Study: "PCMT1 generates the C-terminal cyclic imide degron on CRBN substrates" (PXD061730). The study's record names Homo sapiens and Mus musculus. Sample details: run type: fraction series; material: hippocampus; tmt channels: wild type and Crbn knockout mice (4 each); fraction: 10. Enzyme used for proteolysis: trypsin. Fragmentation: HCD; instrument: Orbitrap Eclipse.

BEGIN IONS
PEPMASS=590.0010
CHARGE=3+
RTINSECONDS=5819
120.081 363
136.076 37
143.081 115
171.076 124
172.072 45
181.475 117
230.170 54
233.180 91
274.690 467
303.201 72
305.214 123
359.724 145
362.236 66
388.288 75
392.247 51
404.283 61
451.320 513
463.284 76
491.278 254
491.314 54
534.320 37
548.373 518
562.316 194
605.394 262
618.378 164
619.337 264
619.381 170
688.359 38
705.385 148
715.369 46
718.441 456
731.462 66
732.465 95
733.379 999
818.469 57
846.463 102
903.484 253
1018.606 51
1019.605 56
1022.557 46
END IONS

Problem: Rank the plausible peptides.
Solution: [+304.2071]-GEAGNIGFP[+15.9949]GPK[+304.2071]
ID confidence: highly likely, 90%

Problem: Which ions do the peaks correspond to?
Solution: 120.081 -> F immonium, 143.081 -> P[+15.9949]G-CO internal, 171.076 -> P[+15.9949]G internal, 172.072 -> GN internal, 274.690 -> y2++, 303.201 -> y3++, 305.214 -> cleaved tag, 359.724 -> y4++, 362.236 -> b1+, 451.320 -> y1+, 463.284 -> a2+, 491.278 -> b2+, 534.320 -> a3+, 548.373 -> y2+, 562.316 -> b3+, 605.394 -> y3+, 619.337 -> b4+, 705.385 -> a5+, 715.369 -> b5-H2O+, 718.441 -> y4+, 733.379 -> b5+, 818.469 -> a6+, 846.463 -> b6+, 903.484 -> b7+

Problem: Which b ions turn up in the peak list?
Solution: b1, b2, b3, b4, b5, b6 and b7.

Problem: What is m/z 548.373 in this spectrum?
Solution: Ion: y2+. m/z: 548.373. Corresponds to the last 2 residues (PK), charge 1+.